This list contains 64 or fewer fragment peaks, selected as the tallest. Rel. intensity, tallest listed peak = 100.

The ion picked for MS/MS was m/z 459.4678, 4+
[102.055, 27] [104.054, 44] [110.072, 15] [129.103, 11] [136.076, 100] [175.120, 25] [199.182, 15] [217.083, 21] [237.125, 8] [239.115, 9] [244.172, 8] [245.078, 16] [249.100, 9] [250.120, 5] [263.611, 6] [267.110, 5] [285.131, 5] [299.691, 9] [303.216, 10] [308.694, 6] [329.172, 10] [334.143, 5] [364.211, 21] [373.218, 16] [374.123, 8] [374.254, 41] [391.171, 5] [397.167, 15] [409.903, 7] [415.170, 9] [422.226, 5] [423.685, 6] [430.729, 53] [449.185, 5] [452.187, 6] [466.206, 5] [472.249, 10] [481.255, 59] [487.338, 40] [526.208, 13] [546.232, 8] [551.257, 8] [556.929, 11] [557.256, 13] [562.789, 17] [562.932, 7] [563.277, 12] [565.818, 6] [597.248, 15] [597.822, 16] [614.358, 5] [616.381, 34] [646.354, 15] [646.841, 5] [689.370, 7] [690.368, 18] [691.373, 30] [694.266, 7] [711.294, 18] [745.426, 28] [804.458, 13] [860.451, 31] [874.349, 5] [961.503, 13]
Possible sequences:
1) MQHEANYTDEELAKR [secure]
PTMs: none
Elemental formula: C76H119N23O28S
Precursor mass error: +5.7 ppm
Bonds covered: 12 of 14
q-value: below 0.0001
Protein match: Formate--tetrahydrofolate ligase (fhs, A0A8S0VVP6)
Position in protein: 156-170
Taxon: Acididesulfobacillus acetoxydans
Neutral mass: 1833.842 Da
Fragment assignments: immonium Y = 136.08 | y8 2+ = 481.26 | y7 2+ = 430.73 | immonium M = 104.05 | y3 = 374.25 | y4 = 487.34 | y5 = 616.38 | y7 = 860.45 | y6 = 745.43 | immonium E = 102.06 | y1 = 175.12 | internal-TD = 217.08 | y6-H2O 2+ = 364.21 | b6 = 711.29 | y9 2+ = 562.79 | y6 2+ = 373.22 | internal-DE = 245.08 | b3 = 397.17 | b5 = 597.25 | immonium H = 110.07 | b4 = 526.21 | y8 = 961.50 | y8-H2O 2+ = 472.25 | y2 = 303.22 | y5-H2O 2+ = 299.69 | internal-HE-CO = 239.12 | internal-HE-H2O = 249.10 | internal-DEE = 374.12 | y4 2+ = 244.17 | b6-NH3 = 694.27 | b4 2+ = 263.61 | y5 2+ = 308.69 | b7 = 874.35 | internal-QHEA = 466.21 | internal-HE = 267.11

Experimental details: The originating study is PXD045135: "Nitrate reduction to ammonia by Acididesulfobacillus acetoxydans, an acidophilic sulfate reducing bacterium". The sample was obtained from Acididesulfobacillus acetoxydans. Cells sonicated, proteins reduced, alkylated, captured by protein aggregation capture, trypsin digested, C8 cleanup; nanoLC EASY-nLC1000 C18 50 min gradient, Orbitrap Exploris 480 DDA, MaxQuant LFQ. Recorded for this sample: strain: DSM 29876; material: cells; medium: anoxic basal medium with glycerol and yeast extract; time: mid-exponential phase; treatment: sulfate as electron acceptor (20 mM sulfate). Proteolytic enzyme: trypsin. Acquisition details: instrument Orbitrap Exploris 480, fragmentation HCD.